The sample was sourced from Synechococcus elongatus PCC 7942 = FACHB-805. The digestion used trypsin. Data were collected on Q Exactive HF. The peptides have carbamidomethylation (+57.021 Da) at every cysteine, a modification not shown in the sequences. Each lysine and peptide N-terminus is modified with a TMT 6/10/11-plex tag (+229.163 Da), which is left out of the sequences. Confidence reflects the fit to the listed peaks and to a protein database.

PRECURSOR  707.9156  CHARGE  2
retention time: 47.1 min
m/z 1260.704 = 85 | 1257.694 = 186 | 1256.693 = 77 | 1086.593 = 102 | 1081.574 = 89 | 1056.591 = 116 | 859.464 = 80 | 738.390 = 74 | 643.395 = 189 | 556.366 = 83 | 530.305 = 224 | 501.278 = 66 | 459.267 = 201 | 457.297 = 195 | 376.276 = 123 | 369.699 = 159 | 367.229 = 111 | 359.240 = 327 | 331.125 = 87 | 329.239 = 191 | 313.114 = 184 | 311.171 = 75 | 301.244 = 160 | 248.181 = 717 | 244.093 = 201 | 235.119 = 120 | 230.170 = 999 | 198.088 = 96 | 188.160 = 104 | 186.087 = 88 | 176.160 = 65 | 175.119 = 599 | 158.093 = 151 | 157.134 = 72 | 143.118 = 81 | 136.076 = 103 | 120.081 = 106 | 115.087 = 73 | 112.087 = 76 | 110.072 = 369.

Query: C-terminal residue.
R = arginine.

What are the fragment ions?
112.087 [imm. R-NH3]; 158.093 [y1-NH3]; 175.119 [y1]; 230.170 [whole tag]; 244.093 [int GDA]; 301.244 [a1]; 329.239 [b1]; 359.240 [y3]; 457.297 [b2]; 556.366 [b3]; 643.395 [b4]; 859.464 [y8]; 1056.591 [b8]; 1086.593 [y10]

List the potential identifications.
1) VQVSIQGDALR, very strong, 99%